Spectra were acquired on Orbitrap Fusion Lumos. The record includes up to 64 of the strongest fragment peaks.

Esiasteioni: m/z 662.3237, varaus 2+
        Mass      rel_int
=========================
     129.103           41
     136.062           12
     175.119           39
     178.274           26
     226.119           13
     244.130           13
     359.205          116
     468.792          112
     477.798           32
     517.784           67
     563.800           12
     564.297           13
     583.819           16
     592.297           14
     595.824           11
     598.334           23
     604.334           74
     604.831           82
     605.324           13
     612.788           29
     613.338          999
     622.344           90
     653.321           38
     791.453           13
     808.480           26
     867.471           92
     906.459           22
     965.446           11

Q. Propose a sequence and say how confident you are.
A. SSDKPIRT[Phospho]PSR (confidence 98%)

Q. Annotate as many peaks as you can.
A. 175.119: y(1)+ | 359.205: y(3)+ | 906.459: y(7)+ | 517.784: y(8)++ | 965.446: b(8)+ | 808.480: y(7)-H3PO4+ | 468.792: y(8)-H3PO4++ | 867.471: b(8)-H3PO4+ | 613.338: prec-H3PO4++ | 653.321: prec-H2O++ | 244.130: DK internal

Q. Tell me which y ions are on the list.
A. y1, y3, y7 and y8.

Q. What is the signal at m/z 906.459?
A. At m/z 906.459 the ion is y(7)+, which denotes the last 7 residues (PIRTPSR), charge 1+.

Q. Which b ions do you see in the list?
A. b8.